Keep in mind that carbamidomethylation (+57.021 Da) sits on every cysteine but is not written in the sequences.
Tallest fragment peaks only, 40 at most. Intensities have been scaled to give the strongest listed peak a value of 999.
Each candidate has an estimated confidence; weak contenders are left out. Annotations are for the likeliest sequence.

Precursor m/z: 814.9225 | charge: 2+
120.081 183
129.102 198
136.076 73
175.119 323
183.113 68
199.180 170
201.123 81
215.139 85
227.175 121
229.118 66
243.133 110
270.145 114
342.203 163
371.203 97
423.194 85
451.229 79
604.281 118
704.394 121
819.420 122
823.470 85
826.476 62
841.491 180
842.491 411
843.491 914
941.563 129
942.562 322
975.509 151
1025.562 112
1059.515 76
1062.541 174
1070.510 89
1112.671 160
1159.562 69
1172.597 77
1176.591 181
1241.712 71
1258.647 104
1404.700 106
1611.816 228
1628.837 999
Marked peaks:
175.12  y1 +R
604.28  y4 +ENW
1258.65  y10
371.20  b3 +RVD
1025.56  b9
1628.84  precursor
Peptide candidates:
  RVDLLLEADENWR: highly likely, 90%
Molecular formula: C71H113N21O23
Error: -0.8 ppm
Backbone bonds with an ion: 3 of 12
Protein match: serine--tRNA ligase (G4VIZ9)
Protein positions: 32-44
Taxon: Schistosoma mansoni

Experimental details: The sample was obtained from Schistosoma mansoni. Sample details: material: male head; time: adult, 45 days after mouse infection; sex: male. For digestion, trypsin was used.